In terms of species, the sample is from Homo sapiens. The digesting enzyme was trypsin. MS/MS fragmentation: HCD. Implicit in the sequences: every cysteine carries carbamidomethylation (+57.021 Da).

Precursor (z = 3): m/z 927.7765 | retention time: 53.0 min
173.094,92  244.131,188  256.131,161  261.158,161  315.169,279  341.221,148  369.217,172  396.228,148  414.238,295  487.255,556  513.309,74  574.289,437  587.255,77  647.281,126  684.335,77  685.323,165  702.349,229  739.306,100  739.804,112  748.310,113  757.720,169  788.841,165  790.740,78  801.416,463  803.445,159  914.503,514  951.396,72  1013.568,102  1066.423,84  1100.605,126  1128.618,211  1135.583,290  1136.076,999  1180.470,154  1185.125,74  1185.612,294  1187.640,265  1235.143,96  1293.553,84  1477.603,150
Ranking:
1) TGPLGCSN[+0.9840]YDNLDSVSSVLVQSPENK | firm
PTMs: deamidation on N8 | Chemical formula: C116H185N31O46S | Precursor neutral mass: 2780.308 Da | Residues the ladder does not order: T1-P3, G5-Y9, D13-V15, P23-E24, N25-K26
Peak assignments: 244.13 y4++ | 256.13 b3+ | 261.16 y2+ | 315.17 int. VQS | 341.22 a4+ | 369.22 b4+ | 487.26 y4+ | 574.29 y5+ | 684.34 y6-H2O+ | 685.32 y6-NH3+ | 702.35 y6+ | 801.42 y7+ | 914.50 y8+ | 951.40 b9+ | 1013.57 y9+ | 1066.42 b10+ | 1100.61 y10+ | 1180.47 b11+ | 1187.64 y11+ | 1293.55 b12+ | 1477.60 b14-H2O+